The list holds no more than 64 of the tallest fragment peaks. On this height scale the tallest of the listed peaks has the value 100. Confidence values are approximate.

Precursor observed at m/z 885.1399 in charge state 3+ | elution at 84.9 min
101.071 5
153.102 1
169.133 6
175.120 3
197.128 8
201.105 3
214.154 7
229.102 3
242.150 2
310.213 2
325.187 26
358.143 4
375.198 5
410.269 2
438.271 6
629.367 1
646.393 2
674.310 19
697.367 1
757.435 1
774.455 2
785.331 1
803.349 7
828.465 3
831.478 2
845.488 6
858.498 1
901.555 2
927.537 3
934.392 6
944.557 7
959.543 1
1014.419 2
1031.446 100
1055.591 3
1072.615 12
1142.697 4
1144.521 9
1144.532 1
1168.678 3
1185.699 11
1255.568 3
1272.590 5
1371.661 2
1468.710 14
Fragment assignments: 175.120 is y1+ +R, 375.198 is y3+ +AE, 674.310 is y6+ +PSD, 803.349 is y7+ +E, 934.392 is y8+ +M, 1031.446 is y9+ +P, 1144.532 is y10+ +I, 1272.590 is y11+ +Q, 1371.661 is y12+ +V, 1468.710 is y13+ +P, 646.393 is b5+, 774.455 is b6+ +Q, 845.488 is b7+ +A, 944.557 is b8+ +V, 1072.615 is b9+ +Q, 1185.699 is b10+ +I, 1014.419 is y9-NH3+, 1255.568 is y11-NH3+, 197.128 is b2-H2O+, 310.213 is b3-H2O+, 629.367 is b5-NH3+, 828.465 is b7-NH3+, 927.537 is b8-NH3+, 1055.591 is b9-NH3+, 1168.678 is b10-NH3+, 201.105 is internal PM-CO, 214.154 is internal QI-CO, 229.102 is internal PM, 242.150 is internal QI, 325.187 is internal PVQ, 358.143 is internal PME, 438.271 is internal VQIP, 101.071 is immonium Q
Sequence: ITLFK(+43.01)QAVQIPVQIPMEPSDAER
Confidence: 0.45
Close rivals: LTLFK(+43.01)QAVQIPVQIPMEPSDAER (0.45)
Observed mass: 2652.398 Da

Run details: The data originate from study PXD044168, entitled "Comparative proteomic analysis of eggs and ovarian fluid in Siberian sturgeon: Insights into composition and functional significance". Organism of origin: Acipenser baerii. Protease for the digest: trypsin. The data come from Orbitrap Exploris 480.